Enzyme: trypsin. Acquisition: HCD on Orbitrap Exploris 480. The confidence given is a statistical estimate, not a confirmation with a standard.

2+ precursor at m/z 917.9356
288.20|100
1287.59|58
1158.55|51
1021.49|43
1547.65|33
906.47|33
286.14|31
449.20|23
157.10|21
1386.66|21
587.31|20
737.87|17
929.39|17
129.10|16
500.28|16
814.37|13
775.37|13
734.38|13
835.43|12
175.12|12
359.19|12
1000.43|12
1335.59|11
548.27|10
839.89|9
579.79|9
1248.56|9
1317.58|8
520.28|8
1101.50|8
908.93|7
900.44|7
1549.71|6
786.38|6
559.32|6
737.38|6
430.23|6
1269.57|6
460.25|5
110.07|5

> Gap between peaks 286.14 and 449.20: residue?
The gap is 163.06, which matches tyrosine (Y), residue mass 163.06.

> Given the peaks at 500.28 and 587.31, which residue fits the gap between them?
Gap: 87.03 | Match: serine (S) | Residue mass: 87.03

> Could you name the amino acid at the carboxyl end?
Arginine (R)

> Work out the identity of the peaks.
175.12: y1 +R, 288.20: y2 +L, 500.28: y4 +PD, 587.31: y5 +S, 734.38: y6 +F, 835.43: y7 +T, 906.47: y8 +A, 1021.49: y9 +D, 1158.55: y10 +H, 579.79: y10++, 1287.59: y11 +E, 1386.66: y12 +V, 1549.71: y13 +Y, 775.37: y13++, 839.89: y14++ +E, 157.10: b2 +GV, 286.14: b3 +E, 449.20: b4 +Y, 548.27: b5 +V, 814.37: b7 +EH, 929.39: b8 +D, 1000.43: b9 +A, 1101.50: b10 +T, 1248.56: b11 +F, 1335.59: b12 +S, 1547.65: b14 +PD, 1269.57: y11-H2O, 1317.58: b12-H2O, 129.10: a2, 520.28: a5, 908.93: prec-H2O++, 110.07: immonium H

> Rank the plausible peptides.
GVEYVEHDATFSPDLR
Match confidence: 0.99

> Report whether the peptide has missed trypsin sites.
None present.

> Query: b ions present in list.
b2, b3, b4, b5, b7, b8, b9, b10, b11, b12 and b14.

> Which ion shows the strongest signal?
m/z 288.20 is labelled y2, which refers to the last 2 residues (LR), charge 1+.

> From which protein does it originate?
Glutaredoxin (grxC, Q1MBA6, Rhizobium johnstonii), residues 26 to 41; the same sequence is also encoded elsewhere (other genes: 3).